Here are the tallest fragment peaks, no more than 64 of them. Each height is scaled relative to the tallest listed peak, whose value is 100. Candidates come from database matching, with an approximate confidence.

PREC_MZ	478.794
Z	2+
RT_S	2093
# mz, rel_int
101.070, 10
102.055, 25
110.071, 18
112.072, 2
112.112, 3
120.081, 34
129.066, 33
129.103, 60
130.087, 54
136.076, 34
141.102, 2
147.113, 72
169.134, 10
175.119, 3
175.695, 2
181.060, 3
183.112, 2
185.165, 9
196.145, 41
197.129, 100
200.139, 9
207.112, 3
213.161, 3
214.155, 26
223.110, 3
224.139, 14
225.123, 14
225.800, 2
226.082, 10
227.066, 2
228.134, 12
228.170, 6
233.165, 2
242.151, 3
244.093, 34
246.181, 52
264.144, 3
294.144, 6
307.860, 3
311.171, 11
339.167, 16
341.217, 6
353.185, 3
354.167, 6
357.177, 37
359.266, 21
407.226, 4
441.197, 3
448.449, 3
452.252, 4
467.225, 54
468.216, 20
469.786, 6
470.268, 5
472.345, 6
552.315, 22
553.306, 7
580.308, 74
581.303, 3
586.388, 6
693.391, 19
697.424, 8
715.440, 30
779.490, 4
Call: QIENIIVK [0.99]
Modifications: none
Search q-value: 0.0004
Observed mass: 955.573 Da
Peak assignments: a1 = 101.070, imm E = 102.055, y1-H2O = 129.103, y1-NH3 = 130.087, y1 = 147.113, internal IV-CO = 185.165, internal NI-CO = 200.139, internal IV = 213.161, a2 = 214.155, b2-H2O = 224.139, b2-NH3 = 225.123, internal EN-H2O = 226.082, internal NI = 228.134, y2-H2O = 228.170, b2 = 242.151, internal EN = 244.093, y2 = 246.181, internal IEN-H2O = 339.167, internal NII = 341.217, b3-H2O = 353.185, b3-NH3 = 354.167, internal IEN = 357.177, y3 = 359.266, b4-H2O = 467.225, b4-NH3 = 468.216, precursor-H2O^2 = 469.786, y4 = 472.345, b5-H2O = 580.308, b5-NH3 = 581.303, y5 = 586.388, b6-H2O = 693.391, y6-H2O = 697.424, y6 = 715.440

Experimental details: The sample: organism: Treponema pedis; material: cell pellet. Proteins were cut into peptides with trypsin. MS used: Q Exactive.